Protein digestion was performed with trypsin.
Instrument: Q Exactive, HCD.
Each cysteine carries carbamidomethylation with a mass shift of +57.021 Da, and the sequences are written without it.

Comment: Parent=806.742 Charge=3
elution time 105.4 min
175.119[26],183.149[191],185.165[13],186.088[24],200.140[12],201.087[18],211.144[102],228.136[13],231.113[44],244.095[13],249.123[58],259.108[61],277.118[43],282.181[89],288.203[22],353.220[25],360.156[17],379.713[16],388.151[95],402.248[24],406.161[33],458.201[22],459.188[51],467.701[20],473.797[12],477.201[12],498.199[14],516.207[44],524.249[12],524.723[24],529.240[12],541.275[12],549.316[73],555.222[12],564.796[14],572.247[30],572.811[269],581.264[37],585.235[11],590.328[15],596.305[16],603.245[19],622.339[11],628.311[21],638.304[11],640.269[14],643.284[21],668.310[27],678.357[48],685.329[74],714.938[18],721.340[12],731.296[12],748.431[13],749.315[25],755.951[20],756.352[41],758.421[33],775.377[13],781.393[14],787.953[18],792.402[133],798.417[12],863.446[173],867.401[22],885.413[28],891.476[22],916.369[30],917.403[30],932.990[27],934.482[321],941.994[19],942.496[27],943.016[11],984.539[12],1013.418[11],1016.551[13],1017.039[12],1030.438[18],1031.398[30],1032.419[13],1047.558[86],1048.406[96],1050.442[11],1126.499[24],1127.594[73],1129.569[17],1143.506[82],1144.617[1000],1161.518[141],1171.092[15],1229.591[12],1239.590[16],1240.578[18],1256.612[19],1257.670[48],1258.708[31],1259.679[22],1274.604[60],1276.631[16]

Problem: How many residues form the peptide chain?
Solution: Residues: 22.

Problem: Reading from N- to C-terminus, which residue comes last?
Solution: The residue is arginine (R).

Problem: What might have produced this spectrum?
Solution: EFEAGSQNANLLPIAANEFNLR
Posterior probability: 99%
Other candidates: none found

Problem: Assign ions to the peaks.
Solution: y_1 175.12, int. LP-28 183.15, int. NA 186.09, int. NL-28 200.14, int. EA 201.09, int. LP 211.14, int. NL 228.14, int. NE 244.10, a_2 249.12, b_2-18 259.11, b_2 277.12, int. PIA 282.18, y_2 288.20, int. PIAA 353.22, b_3-18 388.15, y_3 402.25, b_3 406.16, b_4-18 459.19, b_4 477.20, b_5-18 516.21, y_4 549.32, y_10^2 572.81, int. PIAANE 596.31, b_6-18 603.25, y_5 678.36, b_7-18 731.30, b_7 749.32, y_6-17 775.38, y_6 792.40, y_7 863.45, b_9-18 916.37, y_8 934.48, y_17^2 943.02, b_10-18 1030.44, b_10-17 1031.40, y_9 1047.56, y_10-17 1127.59, b_11-18 1143.51, y_10 1144.62, b_11 1161.52, b_12-18 1256.61, b_12 1274.60